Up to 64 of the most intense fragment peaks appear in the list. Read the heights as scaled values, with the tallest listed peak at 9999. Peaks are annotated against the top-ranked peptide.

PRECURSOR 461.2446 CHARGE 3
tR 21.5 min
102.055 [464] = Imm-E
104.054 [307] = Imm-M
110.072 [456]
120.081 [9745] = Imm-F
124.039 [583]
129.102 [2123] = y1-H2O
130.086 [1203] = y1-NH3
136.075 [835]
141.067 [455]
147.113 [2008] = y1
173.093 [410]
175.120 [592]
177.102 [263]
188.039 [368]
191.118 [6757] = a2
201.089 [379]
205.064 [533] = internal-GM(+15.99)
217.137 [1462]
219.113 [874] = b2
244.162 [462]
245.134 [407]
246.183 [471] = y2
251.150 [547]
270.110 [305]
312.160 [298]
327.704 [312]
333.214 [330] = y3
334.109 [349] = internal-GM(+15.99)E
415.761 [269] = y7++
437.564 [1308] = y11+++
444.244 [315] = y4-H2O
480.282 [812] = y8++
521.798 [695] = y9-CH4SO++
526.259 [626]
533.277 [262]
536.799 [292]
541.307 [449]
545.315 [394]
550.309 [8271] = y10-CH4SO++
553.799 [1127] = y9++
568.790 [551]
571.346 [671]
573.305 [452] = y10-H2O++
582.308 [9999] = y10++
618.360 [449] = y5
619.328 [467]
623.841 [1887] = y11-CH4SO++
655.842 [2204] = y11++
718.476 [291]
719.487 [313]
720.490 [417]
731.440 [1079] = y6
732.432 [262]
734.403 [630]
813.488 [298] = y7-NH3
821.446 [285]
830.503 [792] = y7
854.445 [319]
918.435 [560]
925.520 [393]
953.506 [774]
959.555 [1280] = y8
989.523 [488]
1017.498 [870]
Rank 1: AFGM(+15.99)EVLRESVK
Confidence: 0.99
Modifications: oxidation on M4; Calculated monoisotopic mass: 1380.7071 Da; Precursor error: +3.5 ppm; Share of listed intensity explained: 76%; Cleavages seen: 10 of 11; From protein: Uncharacterized protein (Amuc_0513, B2UNY1); Residues: 651-662; Taxon: Akkermansia muciniphila; Residues the ladder does not order: R8-E9

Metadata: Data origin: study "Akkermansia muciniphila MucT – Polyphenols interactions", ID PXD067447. Derived from Akkermansia muciniphila ATCC BAA-835. Sample details: strain: MucT (ATCC BAA-835); material: cells; medium: basal medium; treatment: vehicle control; time: 21 h. Digestion protease: trypsin. Mass spectrometer: Orbitrap Exploris 480. Fragmentation method: HCD.